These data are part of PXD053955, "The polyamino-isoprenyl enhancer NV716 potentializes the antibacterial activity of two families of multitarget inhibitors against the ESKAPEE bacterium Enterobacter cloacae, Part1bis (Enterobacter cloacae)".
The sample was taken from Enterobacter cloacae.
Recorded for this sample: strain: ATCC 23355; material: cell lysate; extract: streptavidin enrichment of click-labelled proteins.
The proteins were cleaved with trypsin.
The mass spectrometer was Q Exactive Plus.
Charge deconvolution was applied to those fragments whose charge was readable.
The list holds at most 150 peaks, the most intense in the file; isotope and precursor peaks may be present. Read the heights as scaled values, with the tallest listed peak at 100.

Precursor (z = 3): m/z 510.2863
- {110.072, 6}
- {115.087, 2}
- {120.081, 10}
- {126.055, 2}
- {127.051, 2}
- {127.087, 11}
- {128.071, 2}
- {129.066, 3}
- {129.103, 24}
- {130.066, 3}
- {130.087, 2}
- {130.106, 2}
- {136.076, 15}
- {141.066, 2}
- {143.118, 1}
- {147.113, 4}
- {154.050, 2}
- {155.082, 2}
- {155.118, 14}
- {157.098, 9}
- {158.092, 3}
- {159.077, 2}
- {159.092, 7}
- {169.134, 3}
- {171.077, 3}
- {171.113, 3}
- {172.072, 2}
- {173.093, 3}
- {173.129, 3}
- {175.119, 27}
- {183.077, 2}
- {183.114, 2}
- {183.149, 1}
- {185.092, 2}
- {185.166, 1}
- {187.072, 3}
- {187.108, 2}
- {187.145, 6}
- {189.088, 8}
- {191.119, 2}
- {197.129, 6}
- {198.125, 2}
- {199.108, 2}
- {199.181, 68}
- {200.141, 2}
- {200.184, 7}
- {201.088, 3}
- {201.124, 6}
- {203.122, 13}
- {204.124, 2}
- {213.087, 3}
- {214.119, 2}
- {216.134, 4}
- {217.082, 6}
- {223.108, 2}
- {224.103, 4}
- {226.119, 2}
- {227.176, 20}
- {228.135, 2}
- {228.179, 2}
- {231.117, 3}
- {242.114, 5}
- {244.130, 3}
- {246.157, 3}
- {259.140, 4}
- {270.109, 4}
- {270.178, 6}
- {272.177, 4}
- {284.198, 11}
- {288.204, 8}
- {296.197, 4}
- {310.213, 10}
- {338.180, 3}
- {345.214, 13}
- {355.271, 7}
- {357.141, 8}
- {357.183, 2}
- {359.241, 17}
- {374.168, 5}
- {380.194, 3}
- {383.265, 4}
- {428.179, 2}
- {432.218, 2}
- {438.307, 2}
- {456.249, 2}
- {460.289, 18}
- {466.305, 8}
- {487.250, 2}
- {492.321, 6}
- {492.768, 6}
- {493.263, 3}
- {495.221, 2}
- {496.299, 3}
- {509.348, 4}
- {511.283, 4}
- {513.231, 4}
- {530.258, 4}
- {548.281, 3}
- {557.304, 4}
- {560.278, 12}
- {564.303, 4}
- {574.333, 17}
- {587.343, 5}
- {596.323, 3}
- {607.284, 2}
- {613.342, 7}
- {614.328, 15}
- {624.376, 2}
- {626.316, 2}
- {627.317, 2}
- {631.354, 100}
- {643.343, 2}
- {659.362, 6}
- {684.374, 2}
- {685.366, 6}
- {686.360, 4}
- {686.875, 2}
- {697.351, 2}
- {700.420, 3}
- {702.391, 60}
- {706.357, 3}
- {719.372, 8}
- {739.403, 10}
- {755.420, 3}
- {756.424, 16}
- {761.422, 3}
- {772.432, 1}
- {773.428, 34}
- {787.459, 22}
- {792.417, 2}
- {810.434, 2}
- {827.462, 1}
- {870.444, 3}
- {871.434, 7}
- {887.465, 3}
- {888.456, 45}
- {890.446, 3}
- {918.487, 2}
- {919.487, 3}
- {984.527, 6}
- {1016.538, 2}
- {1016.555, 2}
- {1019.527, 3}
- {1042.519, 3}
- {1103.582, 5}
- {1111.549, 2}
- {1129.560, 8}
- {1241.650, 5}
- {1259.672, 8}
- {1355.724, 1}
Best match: IIGVSK[Carbamyl]DAAGNTALR
Match confidence: very likely, 90%
Molecular formula: C64H113N21O22; Precursor error: +0.1 ppm; Species: Enterobacter cloacae
Peaks accounted for:
631.35,y6
199.18,a2
702.39,y7
888.46,y9
773.43,y8
175.12,y1
129.10,int GV-CO
227.18,b2
460.29,y4
574.33,y5
359.24,y3
756.42,b7
614.33,y6-NH3
284.20,b3
739.40,b7-NH3
157.10,int GV
288.20,y2
1129.56,y11-NH3
200.18,a2 isotope
355.27,a4
613.34,y6-H2O
871.43,y9-NH3
685.37,y7-NH3
1241.65,b13
374.17,int SK[Carbamyl]D
383.27,b4
557.30,y5-NH3
259.14,int SK[Carbamyl]
187.07,int DA
158.09,y1-NH3
173.09,int TA
244.13,int GVS
171.11,int IG
870.44,y9-H2O
755.42,y8-H2O
129.07,int AG
228.18,b2 isotope
155.08,int TA-H2O
159.08,int DA-CO
226.12,int GVS-H2O
624.38,b6-NH3
684.37,y7-H2O
187.11,int VS
172.07,int GN
810.43,b8-NH3
130.11,int GV-CO isotope
143.12,int IG-CO
827.46,b8